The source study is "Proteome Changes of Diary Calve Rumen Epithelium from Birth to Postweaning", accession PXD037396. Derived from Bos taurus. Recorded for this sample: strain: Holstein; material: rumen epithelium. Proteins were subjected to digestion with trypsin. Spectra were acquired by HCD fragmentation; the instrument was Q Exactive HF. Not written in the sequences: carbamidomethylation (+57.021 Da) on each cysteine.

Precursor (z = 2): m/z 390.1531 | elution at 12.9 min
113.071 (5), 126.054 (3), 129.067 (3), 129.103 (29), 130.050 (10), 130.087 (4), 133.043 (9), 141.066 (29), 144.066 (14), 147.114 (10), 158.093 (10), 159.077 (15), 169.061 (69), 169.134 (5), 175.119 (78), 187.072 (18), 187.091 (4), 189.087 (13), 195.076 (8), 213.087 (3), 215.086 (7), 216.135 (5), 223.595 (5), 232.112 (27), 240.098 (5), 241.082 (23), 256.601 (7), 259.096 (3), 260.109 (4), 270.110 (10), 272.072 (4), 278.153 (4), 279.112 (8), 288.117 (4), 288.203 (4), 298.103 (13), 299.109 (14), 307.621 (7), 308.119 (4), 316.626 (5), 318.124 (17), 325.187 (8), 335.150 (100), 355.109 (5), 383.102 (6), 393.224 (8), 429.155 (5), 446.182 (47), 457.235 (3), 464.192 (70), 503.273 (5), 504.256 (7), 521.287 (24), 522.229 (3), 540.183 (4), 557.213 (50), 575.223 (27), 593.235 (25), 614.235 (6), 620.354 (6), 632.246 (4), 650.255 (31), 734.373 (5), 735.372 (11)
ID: EGEDN(+0.98)SK 85%
Monoisotopic mass: 778.2981 Da; Backbone bonds with an ion: 4 of 6
Peaks accounted for:
130.087 → y1-NH3
147.114 → y1
159.077 → a2
169.061 → b2-H2O
187.072 → b2
216.135 → y2-H2O
223.595 → y4-H2O²⁺
288.117 → a3
298.103 → b3-H2O
316.626 → y6-H2O²⁺
446.182 → y4-H2O
464.192 → y4
575.223 → y5-H2O
593.235 → y5
632.246 → y6-H2O
650.255 → y6